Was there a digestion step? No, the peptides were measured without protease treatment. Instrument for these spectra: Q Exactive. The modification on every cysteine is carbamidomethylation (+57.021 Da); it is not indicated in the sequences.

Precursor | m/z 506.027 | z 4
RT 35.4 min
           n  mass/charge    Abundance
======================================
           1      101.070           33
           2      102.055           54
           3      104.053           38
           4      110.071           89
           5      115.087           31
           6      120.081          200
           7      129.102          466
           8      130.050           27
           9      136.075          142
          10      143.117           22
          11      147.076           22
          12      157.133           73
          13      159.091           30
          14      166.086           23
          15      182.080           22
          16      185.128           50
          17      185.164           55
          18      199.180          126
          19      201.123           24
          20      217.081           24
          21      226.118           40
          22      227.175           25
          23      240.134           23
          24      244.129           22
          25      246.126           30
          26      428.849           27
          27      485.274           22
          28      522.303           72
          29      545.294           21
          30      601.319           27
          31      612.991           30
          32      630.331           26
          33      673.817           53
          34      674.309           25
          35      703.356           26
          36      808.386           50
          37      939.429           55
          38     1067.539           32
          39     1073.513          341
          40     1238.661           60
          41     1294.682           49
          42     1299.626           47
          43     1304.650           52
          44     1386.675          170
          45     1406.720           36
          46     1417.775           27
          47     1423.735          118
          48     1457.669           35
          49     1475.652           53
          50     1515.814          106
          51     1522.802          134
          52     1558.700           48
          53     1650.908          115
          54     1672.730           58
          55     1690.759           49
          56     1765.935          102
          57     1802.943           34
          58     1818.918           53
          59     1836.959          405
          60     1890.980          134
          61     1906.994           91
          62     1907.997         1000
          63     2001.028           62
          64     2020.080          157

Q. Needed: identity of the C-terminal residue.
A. Tyrosine, Y.

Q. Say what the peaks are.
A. imm E 102.055, imm M 104.053, imm Y 136.075, a(2) 157.133, y(1) 182.080, b(2) 185.128, internal-DK 244.129, y(4) 522.303, y(16)³⁺ 612.991, y(12)-H2O²⁺ 703.356, y(7) 808.386, y(8) 939.429, y(9) 1067.539, y(11) 1294.682, y(12)-NH3 1406.720, y(12) 1423.735, y(13) 1522.802, y(14) 1650.908, y(15) 1765.935, y(16)-H2O 1818.918, y(16) 1836.959, y(17)-NH3 1890.980, y(17) 1907.997

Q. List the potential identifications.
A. IAADKVEKVKMNGDLRAY 0.99

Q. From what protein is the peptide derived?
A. RIKEN cDNA 5430402E10 gene (5430402E10Rik, Q9D3N5), residues 37 to 54; the same sequence is also encoded elsewhere (other genes: 1).

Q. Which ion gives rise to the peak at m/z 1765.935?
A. m/z 1765.935 = y(15); the last 15 residues (DKVEKVKMNGDLRAY), charge 1+.

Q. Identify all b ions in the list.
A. b2.